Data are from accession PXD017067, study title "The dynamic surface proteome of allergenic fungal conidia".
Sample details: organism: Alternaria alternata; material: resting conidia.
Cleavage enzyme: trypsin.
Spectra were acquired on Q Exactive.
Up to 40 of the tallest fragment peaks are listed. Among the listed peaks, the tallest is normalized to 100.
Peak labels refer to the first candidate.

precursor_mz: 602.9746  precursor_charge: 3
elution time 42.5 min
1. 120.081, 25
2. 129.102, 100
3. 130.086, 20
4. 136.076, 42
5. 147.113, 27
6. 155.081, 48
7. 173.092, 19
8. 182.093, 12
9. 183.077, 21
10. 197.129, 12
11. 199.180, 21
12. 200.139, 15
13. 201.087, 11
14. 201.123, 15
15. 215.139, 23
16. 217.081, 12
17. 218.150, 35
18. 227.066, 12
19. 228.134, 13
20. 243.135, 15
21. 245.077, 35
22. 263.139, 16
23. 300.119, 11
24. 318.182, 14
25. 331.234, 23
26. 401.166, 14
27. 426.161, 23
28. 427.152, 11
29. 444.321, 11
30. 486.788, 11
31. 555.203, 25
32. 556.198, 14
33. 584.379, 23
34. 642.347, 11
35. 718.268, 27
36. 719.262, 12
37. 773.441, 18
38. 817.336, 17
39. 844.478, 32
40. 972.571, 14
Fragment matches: 147.113 [y1]; 218.150 [y2]; 331.234 [y3]; 444.321 [y4]; 773.441 [y7]; 844.478 [y8]; 972.571 [y9]; 486.788 [y9^2]; 129.102 [y1-H2O]; 130.086 [y1-NH3]; 200.139 [y2-H2O]; 201.123 [y2-NH3]; 182.093 [b2-H2O]; 183.077 [b2-NH3]; 426.161 [b4-H2O]; 555.203 [b5-H2O]; 718.268 [b6-H2O]; 817.336 [b7-H2O]; 173.092 [int. AE-CO]; 201.087 [int. AE]; 215.139 [int. EI-CO]; 217.081 [int. ED-CO]; 227.066 [int. ED-H2O]; 243.135 [int. EI]; 245.077 [int. ED]; 263.139 [int. YV]; 401.166 [int. AAEE]; 136.076 [immonium Y]
Ranked matches:
1) QAEDEYVKAAEEILAK: 90%
Modified residues: none | Elemental formula: C79H127N19O29 | Monoisotopic mass: 1805.9047 Da | Mass error: -1.5 ppm | Matched intensity: 75% | Backbone bonds with an ion: 7 of 15 | Observed mass: 1805.902 Da